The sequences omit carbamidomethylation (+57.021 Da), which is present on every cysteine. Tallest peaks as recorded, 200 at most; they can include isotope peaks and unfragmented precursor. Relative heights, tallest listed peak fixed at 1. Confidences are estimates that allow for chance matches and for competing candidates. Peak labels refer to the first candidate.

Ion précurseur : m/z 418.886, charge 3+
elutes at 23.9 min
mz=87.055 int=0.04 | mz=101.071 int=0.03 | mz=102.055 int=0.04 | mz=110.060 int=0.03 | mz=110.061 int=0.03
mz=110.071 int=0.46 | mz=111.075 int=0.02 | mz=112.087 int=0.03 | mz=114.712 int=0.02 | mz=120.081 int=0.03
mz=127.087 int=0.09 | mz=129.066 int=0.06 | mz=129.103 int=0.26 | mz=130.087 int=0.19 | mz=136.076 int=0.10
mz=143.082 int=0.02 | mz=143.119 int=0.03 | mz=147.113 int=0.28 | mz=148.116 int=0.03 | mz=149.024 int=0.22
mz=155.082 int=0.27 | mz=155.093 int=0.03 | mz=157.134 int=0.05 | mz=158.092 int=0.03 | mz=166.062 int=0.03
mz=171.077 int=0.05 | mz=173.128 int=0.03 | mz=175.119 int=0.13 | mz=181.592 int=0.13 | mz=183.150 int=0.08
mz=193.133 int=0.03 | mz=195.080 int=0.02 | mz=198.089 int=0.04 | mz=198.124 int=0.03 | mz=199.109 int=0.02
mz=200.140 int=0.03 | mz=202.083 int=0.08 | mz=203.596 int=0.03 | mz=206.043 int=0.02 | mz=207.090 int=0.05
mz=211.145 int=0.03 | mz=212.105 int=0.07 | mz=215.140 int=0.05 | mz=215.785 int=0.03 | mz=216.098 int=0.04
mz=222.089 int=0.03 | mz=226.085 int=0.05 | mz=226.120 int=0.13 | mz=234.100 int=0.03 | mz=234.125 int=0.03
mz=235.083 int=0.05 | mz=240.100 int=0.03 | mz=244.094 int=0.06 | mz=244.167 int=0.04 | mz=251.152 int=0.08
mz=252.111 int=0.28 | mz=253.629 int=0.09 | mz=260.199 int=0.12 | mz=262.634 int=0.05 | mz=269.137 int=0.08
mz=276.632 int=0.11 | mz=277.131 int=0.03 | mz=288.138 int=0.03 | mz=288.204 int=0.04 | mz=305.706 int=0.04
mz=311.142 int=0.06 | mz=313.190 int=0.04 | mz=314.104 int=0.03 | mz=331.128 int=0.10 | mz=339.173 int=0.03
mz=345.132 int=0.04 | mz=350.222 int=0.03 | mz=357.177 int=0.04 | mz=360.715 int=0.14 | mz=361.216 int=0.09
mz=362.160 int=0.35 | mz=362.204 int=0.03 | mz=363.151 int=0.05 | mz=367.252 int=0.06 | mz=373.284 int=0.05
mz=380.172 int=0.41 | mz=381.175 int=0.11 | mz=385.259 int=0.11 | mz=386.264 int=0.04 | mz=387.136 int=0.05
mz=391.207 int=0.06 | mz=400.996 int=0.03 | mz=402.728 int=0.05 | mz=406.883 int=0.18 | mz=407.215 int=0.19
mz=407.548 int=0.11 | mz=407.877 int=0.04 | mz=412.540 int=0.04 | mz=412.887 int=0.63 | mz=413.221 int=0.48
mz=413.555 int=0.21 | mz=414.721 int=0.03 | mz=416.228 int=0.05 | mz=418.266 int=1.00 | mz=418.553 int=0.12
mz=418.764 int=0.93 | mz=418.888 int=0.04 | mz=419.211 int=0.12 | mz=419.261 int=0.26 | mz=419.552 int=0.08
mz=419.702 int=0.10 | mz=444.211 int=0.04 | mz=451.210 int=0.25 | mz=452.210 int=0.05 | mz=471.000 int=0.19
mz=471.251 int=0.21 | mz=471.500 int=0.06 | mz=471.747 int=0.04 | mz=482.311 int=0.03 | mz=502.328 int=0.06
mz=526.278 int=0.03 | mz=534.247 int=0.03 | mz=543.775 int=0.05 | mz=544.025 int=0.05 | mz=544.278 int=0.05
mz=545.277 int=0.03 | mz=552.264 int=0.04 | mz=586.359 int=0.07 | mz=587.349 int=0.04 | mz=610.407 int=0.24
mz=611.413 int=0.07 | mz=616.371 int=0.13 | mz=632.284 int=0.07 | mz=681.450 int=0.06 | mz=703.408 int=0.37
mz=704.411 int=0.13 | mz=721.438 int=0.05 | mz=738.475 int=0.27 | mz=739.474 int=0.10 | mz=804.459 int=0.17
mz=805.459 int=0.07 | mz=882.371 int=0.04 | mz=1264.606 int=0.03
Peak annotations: y1 (147.113), y2 (260.199), y3 (373.284), y4 (502.328), y5 (616.371), y6 (703.408), y7 (804.459), y7^2 (402.728), b2 (252.111), b3 (380.172), b4 (451.210), b5 (552.264), b5^2 (276.632), b8 (882.371), y1-H2O (129.103), y1-NH3 (130.087), b2-H2O (234.100), b2-NH3 (235.083), b3-H2O (362.160), b5-H2O (534.247), b6-H2O^2 (311.142), parent-H2O^3 (412.887), parent^3 (418.888), int(SN) (202.083), int(NE-CO) (216.098), int(NE-H2O) (226.085), int(NE) (244.094), int(SNE) (331.128), int(NEI) (357.177), int(SNEI) (444.211), Imm-N (87.055), Imm-Q (101.071), Imm-E (102.055), Imm-H (110.071), Imm-H isotope (111.075), y1 isotope (148.116), b5^2 isotope (277.131), b3 isotope (381.175), parent-H2O^3 isotope (413.221), parent-H2O^3 2nd isotope (413.555), b4 isotope (452.210), y6 isotope (704.411), y7 isotope (805.459)
Candidates, best first:
1) HNQATSNEIIK, confident
PTMs: none; Intensity explained: 42%; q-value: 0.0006; Source protein: Olfactomedin-like protein 1 (OLFML1, Q6UWY5); Peptide ends: one end was not made by the enzyme; Order not shown by the fragments: H1-N2

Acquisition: Taxonomy: Homo sapiens. Sample conditions: material: sural nerve tissue, fresh frozen; extract: RIPA buffer then 8 M urea, Bullet Blender; dose: 4700 µg tissue. Proteolytic enzyme: trypsin. Precursors were fragmented using HCD; instrument: Orbitrap Eclipse.